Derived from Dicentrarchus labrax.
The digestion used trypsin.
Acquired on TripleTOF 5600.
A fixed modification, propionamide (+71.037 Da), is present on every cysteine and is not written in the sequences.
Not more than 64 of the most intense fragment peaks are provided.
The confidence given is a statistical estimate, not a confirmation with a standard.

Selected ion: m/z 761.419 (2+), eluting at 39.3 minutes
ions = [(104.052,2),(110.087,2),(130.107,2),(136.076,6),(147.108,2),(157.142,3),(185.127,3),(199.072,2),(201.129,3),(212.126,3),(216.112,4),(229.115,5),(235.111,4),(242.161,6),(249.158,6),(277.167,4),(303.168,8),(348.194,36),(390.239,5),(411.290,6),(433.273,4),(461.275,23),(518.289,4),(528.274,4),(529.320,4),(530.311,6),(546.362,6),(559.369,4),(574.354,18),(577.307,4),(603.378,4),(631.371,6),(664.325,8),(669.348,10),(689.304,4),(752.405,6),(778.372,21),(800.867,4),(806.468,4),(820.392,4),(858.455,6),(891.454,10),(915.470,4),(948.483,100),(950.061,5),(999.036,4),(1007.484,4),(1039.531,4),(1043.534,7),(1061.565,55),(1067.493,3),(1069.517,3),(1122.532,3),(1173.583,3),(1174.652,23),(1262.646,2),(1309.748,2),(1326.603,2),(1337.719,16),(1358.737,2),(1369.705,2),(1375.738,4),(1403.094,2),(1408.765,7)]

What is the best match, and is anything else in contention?
1) IAYLLGLNSADMLK, confident, 99%

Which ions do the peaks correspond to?
* 577.31 = y5
* 664.33 = y6
* 778.37 = y7
* 891.45 = y8
* 948.48 = y9
* 1061.57 = y10
* 1174.65 = y11
* 1337.72 = y12
* 669.35 = y12++
* 1408.77 = y13
* 185.13 = b2
* 348.19 = b3
* 461.28 = b4
* 574.35 = b5
* 631.37 = b6
* 1262.65 = b12
* 1375.74 = b13
* 546.36 = a5
* 752.41 = p-H2O++
* 390.24 = YLL internal
* 104.05 = immonium M
* 136.08 = immonium Y